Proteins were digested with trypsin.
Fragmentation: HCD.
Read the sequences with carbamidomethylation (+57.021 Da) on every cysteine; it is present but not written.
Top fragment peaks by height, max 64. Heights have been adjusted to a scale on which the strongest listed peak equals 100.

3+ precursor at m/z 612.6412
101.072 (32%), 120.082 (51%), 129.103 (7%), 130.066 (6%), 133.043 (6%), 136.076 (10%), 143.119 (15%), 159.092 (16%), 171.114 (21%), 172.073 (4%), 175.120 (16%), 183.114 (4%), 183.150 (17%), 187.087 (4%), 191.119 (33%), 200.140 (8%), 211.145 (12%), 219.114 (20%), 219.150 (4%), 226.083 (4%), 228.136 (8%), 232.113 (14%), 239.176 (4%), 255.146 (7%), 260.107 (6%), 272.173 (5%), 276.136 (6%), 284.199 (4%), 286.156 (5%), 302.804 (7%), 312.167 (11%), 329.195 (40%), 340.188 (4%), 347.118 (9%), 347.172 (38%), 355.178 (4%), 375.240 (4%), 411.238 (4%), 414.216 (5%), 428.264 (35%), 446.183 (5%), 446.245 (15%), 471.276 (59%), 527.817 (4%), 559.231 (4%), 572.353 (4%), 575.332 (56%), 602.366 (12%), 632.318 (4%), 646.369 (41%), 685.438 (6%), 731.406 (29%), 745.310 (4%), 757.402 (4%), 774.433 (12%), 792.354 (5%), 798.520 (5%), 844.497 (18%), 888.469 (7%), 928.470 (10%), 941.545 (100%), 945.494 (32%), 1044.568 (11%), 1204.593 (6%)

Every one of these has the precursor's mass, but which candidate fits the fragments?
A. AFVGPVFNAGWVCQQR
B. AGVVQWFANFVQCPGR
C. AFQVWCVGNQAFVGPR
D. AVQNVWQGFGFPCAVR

C, i.e. AFQVWCVGNQAFVGPR. Count of matched b and y ions: 2 for A, 3 for B, 16 for C and 2 for D.

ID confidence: almost certain, 99%
Annotation: 175.120: y1 +R, 272.173: y2 +P, 329.195: y3 +G, 428.264: y4 +V, 575.332: y5 +F, 646.369: y6 +A, 774.433: y7 +Q, 888.469: y8 +N, 945.494: y9 +G, 1044.568: y10 +V, 1204.593: y11 +C, 219.114: b2 +AF, 347.172: b3 +Q, 446.245: b4 +V, 632.318: b5 +W, 792.354: b6 +C, 255.146: y2-NH3, 312.167: y3-NH3, 411.238: y4-NH3, 757.402: y7-NH3, 928.470: y9-NH3, 191.119: a2, 172.073: internal GN, 200.140: internal QV-CO, 228.136: internal QV, 232.113: internal CV-CO, 260.107: internal CV, 276.136: internal FQ, 286.156: internal VW, 347.118: internal WC, 414.216: internal QVW, 101.072: Q immonium, 120.082: F immonium, 133.043: C(cam) immonium, 159.092: W immonium
Likely co-fragmented peptide: GIIPLENLSIR (2+), giving 171.114: b2, 284.199: b3, 602.366: y5, 731.406: y6, 844.497: y7, 941.545: y8